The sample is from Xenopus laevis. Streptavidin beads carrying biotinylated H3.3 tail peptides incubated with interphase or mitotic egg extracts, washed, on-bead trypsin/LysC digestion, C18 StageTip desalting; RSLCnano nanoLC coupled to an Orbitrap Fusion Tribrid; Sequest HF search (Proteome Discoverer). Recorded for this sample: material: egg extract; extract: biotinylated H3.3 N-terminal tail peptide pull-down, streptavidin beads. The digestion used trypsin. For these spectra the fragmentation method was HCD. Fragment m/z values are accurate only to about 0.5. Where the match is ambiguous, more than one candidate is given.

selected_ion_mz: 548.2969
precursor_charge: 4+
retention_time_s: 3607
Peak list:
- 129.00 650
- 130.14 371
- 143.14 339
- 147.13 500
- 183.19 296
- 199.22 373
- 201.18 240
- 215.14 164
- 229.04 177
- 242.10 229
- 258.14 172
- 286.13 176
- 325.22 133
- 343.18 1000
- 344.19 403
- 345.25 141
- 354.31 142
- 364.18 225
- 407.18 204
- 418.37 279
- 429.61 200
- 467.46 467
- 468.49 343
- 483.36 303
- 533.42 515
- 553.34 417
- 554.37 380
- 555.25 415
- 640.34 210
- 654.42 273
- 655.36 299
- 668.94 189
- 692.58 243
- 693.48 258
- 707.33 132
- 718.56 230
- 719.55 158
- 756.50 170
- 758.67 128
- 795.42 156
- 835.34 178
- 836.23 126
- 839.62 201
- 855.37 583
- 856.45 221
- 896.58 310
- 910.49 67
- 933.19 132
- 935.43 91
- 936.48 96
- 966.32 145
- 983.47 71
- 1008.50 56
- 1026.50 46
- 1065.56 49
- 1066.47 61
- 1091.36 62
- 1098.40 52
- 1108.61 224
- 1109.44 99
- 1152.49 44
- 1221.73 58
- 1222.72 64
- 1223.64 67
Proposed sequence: IDGIIDKTIIGDFQKEQEK (very strong, 99%)
Modified residues: none; Formula: C97H160N24O33; Theoretical neutral mass: 2189.1580 Da; Precursor mass error: +0.2 ppm; Share of listed intensity explained: 32%; Bond coverage: 9 of 18; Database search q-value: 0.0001; Precursor neutral mass: 2189.158 Da
What each peak is:
129.00: y1-H2O
533.42: y4
147.13: y1
553.34: b15+++
555.25: y9++
896.58: y15++
692.58: b13-H2O++
201.18: a2
718.56: y12++
1108.61: y9
229.04: b2
286.13: b3
258.14: a3 or y2-H2O
756.50: b14-H2O++
1109.44: y9 iso1
936.48: y7
1091.36: y9-NH3
1221.73: y10
1065.56: b10-NH3